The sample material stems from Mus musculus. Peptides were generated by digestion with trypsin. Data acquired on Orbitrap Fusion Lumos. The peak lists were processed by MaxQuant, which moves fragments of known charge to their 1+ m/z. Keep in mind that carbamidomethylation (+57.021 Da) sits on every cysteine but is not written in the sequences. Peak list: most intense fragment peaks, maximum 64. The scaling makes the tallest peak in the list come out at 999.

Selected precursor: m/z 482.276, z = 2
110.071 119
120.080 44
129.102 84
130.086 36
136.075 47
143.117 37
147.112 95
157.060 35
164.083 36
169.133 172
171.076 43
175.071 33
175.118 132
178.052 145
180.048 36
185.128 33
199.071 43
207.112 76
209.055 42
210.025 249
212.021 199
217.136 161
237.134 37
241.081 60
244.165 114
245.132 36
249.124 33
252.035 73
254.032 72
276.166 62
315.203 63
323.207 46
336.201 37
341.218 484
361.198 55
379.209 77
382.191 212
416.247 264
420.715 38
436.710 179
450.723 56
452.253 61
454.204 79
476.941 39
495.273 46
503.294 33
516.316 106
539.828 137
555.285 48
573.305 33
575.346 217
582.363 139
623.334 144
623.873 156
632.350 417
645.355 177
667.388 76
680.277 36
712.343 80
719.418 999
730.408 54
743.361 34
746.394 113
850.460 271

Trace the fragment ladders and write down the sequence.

The precursor at m/z 482.276 with charge 2+ has a neutral mass of 962.537 Da.

y ions, from the C-terminus, starting at water plus a proton (19.018):
y1 147.112: +128.094 = K
y2 244.165: +97.053 = P
y3 341.218: +97.053 = P
y5 582.363: +241.145 = tentatively L/I + Q, order unknown
y6 719.418: +137.055 = H
y7 850.460: +131.042 = M
Going from the last y ion to the whole peptide (MH+): 113.08 = L/I

In the b series, reading runs from the N-terminus and begins at a proton (1.007):
b2 245.132: +244.125 = tentatively F + P, or L/I + M, order unknown
b3 382.191: +137.059 = H
b4 495.273: +113.082 = L/I
b5 623.334: +128.061 = Q
From the last b ion up to MH+ less water: 322.20 = a gap, left open

Calculated mass 962.537 Da; matched peptide LMHIQPPK. The steps do not tell L from I, so the letters chosen there are not shown by the ladders.

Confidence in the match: 99%
Explained peaks:
- 147.112: y1
- 244.165: y2
- 341.218: y3
- 582.363: y5
- 719.418: y6
- 850.460: y7
- 245.132: b2
- 382.191: b3
- 495.273: b4
- 623.334: b5
- 129.102: y1-H2O
- 130.086: y1-NH3
- 323.207: y3-H2O
- 452.253: y4-NH3
- 217.136: a2
- 379.209: internal HIQ
- 110.071: immonium H